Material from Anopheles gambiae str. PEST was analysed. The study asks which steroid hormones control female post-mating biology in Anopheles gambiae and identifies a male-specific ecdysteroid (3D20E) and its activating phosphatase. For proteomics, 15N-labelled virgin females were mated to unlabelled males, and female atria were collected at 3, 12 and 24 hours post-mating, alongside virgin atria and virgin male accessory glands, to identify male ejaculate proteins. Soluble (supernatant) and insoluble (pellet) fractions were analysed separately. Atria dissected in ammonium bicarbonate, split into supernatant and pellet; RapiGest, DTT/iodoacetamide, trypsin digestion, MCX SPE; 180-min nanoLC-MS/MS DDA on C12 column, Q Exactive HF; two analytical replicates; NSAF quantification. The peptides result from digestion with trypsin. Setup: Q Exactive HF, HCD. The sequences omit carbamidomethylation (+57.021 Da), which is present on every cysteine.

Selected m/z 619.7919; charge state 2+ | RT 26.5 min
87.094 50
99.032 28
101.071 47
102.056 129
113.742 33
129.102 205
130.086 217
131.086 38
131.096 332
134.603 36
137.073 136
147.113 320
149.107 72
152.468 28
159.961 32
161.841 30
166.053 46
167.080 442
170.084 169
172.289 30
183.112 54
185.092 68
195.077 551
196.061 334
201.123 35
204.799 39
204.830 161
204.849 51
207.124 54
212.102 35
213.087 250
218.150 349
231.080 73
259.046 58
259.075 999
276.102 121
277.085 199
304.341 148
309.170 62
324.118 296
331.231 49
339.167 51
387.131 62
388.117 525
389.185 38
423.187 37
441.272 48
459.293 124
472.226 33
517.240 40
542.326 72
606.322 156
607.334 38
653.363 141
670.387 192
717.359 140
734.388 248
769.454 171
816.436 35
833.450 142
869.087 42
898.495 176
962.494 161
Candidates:
- EM(ox)EVQM(ox)QLAK (near certain)
PTMs: oxidation on M2 and oxidation on M6; Share of listed intensity explained: 57%; Protein: Plugin (AGAP009368, D2K8K7); Precursor neutral mass: 1237.569 Da
Fragment ions: 259.08: b2-H2O, 388.12: b3-H2O, 218.15: y2, 147.11: y1, 213.09: b2-CH4SO, 734.39: y6, 130.09: y1-NH3, 129.10: y1-H2O, 277.09: b2, 670.39: y6-CH4SO, 898.50: y8-CH4SO, 769.45: y7-CH4SO, 962.49: y8, 606.32: y5, 833.45: y7, 717.36: y6-NH3, 102.06: a1, 459.29: y4, 276.10: internal QM(ox), 542.33: y5-CH4SO, 331.23: y3, 101.07: imm(Q), 517.24: internal QM(ox)QL, 389.19: internal M(ox)QL, 201.12: y2-NH3, 816.44: y7-NH3